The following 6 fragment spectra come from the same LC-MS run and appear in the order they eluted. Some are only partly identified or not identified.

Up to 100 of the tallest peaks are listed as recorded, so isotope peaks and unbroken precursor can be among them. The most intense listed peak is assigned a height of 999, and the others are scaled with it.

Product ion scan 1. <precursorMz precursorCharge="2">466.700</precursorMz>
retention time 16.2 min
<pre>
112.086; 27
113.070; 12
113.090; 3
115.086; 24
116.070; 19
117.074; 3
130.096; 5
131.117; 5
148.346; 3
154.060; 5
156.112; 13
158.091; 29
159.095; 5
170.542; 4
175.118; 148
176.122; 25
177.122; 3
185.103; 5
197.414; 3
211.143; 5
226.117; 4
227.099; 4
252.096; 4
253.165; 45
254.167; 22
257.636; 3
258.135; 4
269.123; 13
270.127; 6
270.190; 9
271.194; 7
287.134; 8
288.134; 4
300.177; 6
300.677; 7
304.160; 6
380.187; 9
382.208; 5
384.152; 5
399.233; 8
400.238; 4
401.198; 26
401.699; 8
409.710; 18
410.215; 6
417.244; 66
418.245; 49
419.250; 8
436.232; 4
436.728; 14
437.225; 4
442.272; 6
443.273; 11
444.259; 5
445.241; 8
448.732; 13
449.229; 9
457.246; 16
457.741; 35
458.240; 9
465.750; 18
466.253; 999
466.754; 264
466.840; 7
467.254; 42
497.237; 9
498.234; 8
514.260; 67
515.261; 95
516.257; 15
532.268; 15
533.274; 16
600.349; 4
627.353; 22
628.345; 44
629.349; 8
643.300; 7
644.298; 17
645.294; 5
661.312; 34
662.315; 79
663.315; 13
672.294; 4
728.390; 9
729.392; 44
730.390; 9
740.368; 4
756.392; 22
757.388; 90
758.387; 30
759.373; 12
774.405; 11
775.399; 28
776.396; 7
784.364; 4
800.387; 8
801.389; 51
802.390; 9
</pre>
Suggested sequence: unassigned

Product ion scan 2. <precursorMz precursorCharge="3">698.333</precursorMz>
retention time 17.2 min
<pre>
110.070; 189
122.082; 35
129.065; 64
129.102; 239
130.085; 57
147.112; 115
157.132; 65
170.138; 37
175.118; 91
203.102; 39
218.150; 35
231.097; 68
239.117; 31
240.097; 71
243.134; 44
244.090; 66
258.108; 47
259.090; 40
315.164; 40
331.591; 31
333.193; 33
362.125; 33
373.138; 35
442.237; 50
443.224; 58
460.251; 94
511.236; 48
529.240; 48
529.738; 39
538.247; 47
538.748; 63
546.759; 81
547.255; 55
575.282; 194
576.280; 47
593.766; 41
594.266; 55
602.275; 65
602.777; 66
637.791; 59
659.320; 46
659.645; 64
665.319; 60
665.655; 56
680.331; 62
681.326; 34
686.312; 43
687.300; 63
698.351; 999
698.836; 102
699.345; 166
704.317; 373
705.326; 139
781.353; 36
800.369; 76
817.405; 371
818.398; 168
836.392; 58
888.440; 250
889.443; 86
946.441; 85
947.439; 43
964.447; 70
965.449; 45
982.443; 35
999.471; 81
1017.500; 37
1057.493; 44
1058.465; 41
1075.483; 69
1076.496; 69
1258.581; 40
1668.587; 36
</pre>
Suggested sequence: unknown

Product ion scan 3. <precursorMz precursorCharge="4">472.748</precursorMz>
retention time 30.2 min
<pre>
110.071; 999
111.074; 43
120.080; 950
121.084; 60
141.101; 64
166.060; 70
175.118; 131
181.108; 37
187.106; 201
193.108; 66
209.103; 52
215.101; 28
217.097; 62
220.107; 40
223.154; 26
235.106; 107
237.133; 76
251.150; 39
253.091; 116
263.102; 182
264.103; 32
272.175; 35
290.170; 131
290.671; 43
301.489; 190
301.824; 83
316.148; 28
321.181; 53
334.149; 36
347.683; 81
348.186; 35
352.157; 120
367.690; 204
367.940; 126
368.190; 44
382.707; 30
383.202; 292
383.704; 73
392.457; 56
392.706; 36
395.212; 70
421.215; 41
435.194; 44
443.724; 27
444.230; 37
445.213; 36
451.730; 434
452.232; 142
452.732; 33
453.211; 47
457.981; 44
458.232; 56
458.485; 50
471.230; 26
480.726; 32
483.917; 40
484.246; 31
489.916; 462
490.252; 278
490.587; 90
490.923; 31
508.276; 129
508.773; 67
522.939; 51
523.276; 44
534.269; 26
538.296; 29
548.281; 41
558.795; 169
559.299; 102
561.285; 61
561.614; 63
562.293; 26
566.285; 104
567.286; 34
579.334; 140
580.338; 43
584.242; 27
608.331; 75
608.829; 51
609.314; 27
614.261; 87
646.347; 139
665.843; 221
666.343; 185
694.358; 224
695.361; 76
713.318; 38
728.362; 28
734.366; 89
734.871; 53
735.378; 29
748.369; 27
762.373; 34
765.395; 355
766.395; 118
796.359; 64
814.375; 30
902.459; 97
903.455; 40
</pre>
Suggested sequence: unidentified

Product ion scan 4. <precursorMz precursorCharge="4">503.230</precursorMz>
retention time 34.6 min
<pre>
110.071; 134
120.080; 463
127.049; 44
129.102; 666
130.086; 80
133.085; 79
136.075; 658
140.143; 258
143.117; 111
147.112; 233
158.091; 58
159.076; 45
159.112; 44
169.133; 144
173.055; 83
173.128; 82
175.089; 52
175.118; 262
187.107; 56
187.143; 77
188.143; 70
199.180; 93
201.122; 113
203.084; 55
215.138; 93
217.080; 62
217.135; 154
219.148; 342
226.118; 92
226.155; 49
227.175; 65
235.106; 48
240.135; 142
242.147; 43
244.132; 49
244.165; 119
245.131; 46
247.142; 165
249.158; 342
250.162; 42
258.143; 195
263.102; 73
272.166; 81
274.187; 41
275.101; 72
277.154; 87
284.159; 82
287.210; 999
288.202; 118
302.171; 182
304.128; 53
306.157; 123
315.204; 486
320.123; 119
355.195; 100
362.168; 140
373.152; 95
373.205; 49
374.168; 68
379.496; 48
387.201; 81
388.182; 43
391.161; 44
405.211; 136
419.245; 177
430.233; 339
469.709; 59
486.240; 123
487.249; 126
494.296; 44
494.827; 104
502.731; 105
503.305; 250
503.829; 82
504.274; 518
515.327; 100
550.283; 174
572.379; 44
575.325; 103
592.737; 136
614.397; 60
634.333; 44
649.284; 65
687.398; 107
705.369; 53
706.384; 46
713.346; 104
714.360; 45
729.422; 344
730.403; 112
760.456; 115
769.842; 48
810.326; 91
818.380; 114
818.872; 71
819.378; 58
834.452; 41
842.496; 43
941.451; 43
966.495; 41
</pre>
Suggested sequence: MDKPANC[+71.0371]THDLYMIMR
Match confidence: very likely
Protein: Fibroblast growth factor receptor 3 (FGFR3, P22607); Residues: 713-728
Peak labels:
110.07  immonium H
136.08  immonium Y
158.09  y1-NH3
175.12  y1
306.16  y2
405.21  y6-NH3^2
419.25  y3
550.28  y4
592.74  b10^2
649.28  b11^2
713.35  y5
769.84  y12^2
818.38  y13^2
941.45  y7

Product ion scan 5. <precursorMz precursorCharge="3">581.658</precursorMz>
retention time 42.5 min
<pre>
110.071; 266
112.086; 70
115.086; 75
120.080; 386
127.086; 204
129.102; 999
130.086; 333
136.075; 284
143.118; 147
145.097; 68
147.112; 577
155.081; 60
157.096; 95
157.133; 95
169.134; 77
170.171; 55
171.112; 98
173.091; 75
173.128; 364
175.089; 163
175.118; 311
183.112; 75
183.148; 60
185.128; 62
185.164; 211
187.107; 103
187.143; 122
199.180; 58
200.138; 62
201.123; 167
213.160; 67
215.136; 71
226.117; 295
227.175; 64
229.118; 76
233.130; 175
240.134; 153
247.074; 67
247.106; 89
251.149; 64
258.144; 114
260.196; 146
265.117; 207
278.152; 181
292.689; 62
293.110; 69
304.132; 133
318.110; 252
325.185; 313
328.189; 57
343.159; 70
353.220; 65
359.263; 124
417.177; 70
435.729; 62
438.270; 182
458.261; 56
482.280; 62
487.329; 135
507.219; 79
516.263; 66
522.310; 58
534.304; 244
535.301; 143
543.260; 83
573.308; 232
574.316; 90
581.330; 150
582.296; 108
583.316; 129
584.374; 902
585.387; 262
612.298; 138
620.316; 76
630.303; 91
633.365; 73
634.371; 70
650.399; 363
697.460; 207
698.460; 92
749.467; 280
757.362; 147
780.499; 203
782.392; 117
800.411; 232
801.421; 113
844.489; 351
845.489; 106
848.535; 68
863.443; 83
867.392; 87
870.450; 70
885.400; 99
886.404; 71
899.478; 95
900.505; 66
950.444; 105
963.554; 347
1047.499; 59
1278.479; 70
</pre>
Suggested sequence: EKLSDGIGVM[Oxidation]LPQVLK
Match confidence: near certain
Protein: DNA mismatch repair protein Msh6 (MSH6, P52701); Residues: 645-660
Peak labels:
129.10  y1-H2O
130.09  y1-NH3
147.11  y1
240.13  b2-H2O
258.14  b2
260.20  y2
292.69  y5^2
304.13  int GVM[Oxidation]
325.19  int PQV
343.16  int DGIG
353.22  b3-H2O
359.26  y3
438.27  int LPQV
458.26  b4
584.37  y5
612.30  b6-H2O
620.32  b12-NH3^2
630.30  b6
697.46  y6
698.46  y6 isotope
780.50  y7-CH4SO
782.39  b8-H2O
800.41  b8
801.42  b8 isotope
844.49  y7
845.49  y7 isotope
899.48  b9

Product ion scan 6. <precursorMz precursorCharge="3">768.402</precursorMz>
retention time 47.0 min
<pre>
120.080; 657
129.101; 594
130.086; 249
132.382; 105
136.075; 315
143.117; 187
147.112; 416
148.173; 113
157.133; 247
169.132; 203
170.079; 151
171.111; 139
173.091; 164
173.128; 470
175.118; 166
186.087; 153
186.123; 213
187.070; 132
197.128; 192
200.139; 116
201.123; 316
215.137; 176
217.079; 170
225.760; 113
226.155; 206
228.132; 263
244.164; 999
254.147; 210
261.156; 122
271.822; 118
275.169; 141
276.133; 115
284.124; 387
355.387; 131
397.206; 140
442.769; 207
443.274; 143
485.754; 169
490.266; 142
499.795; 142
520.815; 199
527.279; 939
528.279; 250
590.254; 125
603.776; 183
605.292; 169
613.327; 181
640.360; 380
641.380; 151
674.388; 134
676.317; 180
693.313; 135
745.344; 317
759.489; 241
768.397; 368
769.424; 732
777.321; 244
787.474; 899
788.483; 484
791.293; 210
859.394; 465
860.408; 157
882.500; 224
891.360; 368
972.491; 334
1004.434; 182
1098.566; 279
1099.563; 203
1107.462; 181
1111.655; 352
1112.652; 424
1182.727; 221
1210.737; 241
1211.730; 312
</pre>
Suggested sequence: none found

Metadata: The sample was taken from Homo sapiens. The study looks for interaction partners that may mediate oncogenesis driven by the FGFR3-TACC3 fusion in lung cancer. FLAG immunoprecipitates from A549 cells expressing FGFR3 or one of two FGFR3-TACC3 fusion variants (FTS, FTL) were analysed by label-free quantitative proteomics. Protein cleavage by trypsin. Fragmentation was carried out by HCD, with Orbitrap Exploris 480 as the instrument.